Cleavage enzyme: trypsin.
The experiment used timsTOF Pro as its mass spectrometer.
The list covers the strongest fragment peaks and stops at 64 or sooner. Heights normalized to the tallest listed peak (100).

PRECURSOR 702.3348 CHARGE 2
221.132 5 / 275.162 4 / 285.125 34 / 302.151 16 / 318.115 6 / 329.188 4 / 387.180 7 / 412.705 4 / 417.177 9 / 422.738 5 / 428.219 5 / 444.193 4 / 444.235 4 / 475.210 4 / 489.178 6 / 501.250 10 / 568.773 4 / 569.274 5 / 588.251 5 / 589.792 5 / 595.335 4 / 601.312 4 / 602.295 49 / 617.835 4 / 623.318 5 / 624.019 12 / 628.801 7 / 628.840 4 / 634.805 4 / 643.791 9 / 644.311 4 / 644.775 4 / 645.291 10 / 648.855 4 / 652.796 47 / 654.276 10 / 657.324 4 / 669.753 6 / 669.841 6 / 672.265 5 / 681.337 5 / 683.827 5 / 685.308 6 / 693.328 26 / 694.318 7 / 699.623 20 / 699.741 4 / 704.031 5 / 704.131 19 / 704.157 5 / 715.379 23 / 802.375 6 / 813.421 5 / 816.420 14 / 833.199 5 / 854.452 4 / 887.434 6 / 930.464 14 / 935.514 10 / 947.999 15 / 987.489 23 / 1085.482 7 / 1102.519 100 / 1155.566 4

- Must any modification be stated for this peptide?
  Yes - oxidation on W2.

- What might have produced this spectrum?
  VW(+15.99)DGNTLTYYR 90%

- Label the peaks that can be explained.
  b2 = 302.15, b3 = 417.18, y3 = 501.25, b5 = 588.25, y4 = 602.30, y10-H2O++ = 643.79, y10++ = 652.80, b6-NH3 = 672.27, p-H2O++ = 693.33, y5 = 715.38, b7 = 802.38, y6 = 816.42, y7 = 930.46, y8 = 987.49, y9-NH3 = 1085.48, y9 = 1102.52

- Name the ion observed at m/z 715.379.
  The peak at m/z 715.379 is the ion y5, which here means the last 5 residues (LTYYR), charge 1+.